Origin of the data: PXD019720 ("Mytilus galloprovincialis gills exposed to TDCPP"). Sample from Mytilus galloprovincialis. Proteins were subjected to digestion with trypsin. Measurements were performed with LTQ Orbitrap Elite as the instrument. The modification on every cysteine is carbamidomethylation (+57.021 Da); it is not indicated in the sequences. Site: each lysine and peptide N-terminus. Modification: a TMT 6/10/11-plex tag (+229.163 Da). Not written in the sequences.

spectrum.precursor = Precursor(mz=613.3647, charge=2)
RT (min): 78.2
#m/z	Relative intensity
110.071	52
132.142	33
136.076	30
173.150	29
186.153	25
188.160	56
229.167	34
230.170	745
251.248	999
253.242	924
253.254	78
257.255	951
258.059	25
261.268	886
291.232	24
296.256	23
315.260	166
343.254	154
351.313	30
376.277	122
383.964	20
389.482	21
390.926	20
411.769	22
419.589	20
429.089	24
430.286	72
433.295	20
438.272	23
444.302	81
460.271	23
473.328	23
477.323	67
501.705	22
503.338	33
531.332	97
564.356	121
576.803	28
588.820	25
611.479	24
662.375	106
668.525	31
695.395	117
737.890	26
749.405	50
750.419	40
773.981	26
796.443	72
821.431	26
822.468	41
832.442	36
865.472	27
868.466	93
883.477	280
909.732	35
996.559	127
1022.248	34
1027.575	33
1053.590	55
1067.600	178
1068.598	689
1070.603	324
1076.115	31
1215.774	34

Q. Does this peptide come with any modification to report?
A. No modifications to list.

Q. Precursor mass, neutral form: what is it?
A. The expression (m/z − 1.00728) × 2 evaluates to 1224.715 Da.

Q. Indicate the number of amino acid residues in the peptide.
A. The peptide has 7 residues.

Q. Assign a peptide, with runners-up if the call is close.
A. ISTMSTK
Probability correct: 0.99

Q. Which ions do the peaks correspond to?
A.
mz,ion
230.170,whole tag
315.260,a1
343.254,b1
376.277,y1
430.286,b2
477.323,y2
503.338,a3
531.332,b3
564.356,y3
662.375,b4
695.395,y4
749.405,b5
796.443,y5
832.442,b6-H2O
865.472,y6-H2O
883.477,y6